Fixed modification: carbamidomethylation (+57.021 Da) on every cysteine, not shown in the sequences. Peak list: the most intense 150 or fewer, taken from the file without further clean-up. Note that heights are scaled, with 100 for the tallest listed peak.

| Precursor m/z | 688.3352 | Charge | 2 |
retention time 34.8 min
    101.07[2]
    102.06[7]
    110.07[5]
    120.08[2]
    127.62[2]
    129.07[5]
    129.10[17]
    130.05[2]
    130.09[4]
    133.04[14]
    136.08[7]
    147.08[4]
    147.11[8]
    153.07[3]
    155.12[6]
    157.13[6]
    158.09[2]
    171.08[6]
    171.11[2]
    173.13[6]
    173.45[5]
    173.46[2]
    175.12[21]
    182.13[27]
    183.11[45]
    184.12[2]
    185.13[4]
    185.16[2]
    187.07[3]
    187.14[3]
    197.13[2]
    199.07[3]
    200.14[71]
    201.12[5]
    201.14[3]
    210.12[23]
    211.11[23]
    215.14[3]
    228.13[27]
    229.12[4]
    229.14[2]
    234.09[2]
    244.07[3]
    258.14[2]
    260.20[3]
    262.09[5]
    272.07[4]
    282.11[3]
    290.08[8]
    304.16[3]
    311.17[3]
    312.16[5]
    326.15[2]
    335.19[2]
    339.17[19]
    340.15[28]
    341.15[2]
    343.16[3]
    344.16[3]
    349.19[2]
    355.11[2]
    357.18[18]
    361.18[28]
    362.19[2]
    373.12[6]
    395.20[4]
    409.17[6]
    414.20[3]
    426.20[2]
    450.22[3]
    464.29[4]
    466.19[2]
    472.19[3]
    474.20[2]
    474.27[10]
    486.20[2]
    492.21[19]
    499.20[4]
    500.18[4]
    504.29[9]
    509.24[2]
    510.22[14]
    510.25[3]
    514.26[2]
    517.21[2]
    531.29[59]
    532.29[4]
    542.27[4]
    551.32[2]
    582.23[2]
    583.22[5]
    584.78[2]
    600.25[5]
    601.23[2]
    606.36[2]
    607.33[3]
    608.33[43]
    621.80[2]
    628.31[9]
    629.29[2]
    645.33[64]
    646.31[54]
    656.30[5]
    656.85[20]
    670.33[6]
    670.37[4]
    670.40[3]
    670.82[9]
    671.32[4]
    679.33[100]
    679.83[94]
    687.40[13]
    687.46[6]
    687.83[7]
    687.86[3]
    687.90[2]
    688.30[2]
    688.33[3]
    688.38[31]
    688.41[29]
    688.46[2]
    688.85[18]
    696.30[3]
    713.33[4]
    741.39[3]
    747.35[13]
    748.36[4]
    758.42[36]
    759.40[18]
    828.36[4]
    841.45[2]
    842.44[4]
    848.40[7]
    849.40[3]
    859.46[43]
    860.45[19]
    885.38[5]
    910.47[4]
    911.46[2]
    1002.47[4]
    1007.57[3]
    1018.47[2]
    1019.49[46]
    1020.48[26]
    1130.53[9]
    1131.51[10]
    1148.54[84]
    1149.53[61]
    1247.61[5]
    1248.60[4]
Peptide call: QVECTINGLGER (99%)
Modifications: only the fixed ones
Theoretical neutral mass: 1374.6562 Da
Precursor error: -0.2 ppm
Backbone bonds with an ion: 11 of 11
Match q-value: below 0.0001
Protein match: 2-isopropylmalate synthase (leuA, A0AA86AMP9)
Taxon: Sulfurospirillum multivorans
Order not shown by the fragments: none
Identified fragments:
prec-H2O^2: 679.33
prec-H2O^2 M+1: 679.83
y10: 1148.54
a2: 200.14
y6: 645.33
y5: 531.29
y9: 1019.49
y8: 859.46
y7: 758.42
y3: 361.18
b3-NH3: 340.15
b2: 228.13
b2-NH3: 211.11
b2-H2O: 210.12
y1: 175.12
b3-H2O: 339.17
b3: 357.18
Imm-C(cam): 133.04
y4: 474.27
y10-NH3: 1131.51
y10-H2O: 1130.53
y6-NH3: 628.31
int EC: 290.08
Imm-E: 102.06
y11: 1247.61
int CT: 262.09
b5-H2O: 600.25
int VE-CO: 201.12
b8-NH3: 885.38
y5 M+1: 532.29
b4-H2O: 499.20
y11 M+1: 1248.60
int VE: 229.12
y9-NH3: 1002.47
b7-NH3: 828.36
int EC-H2O: 272.07
y8-NH3: 842.44
b4-NH3: 500.18
b6-H2O: 713.33
y9^2: 510.25
int CT-H2O: 244.07
int TI: 215.14
int TI-CO: 187.14
y2: 304.16
y7-NH3: 741.39
prec^2: 688.33
y3-NH3: 344.16
a2 M+1: 201.14
int GE: 187.07
b5-NH3: 601.23
a1: 101.07
y3 M+1: 362.19
b3-NH3 M+1: 341.15
int CT-CO: 234.09
b2 M+1: 229.14
y1-NH3: 158.09
b4: 517.21
y5-NH3: 514.26
int GL: 171.11
int TI-H2O: 197.13
y8-H2O: 841.45

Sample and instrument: Species in the dataset: Sulfurospirillum multivorans and Sulfurospirillum cavolei NBRC 109482. Cells lysed by bead mill; crude extract run briefly into SDS gel, band excised, reduced, alkylated, trypsin digested, ZipTip desalted; nano-LC C18 90 min gradient, Orbitrap Fusion DDA with HCD. Conditions of this sample: material: cells; extract: crude extract, short SDS gel cleanup. The enzyme used for digestion was trypsin. Recorded with HCD fragmentation (instrument: Orbitrap Fusion).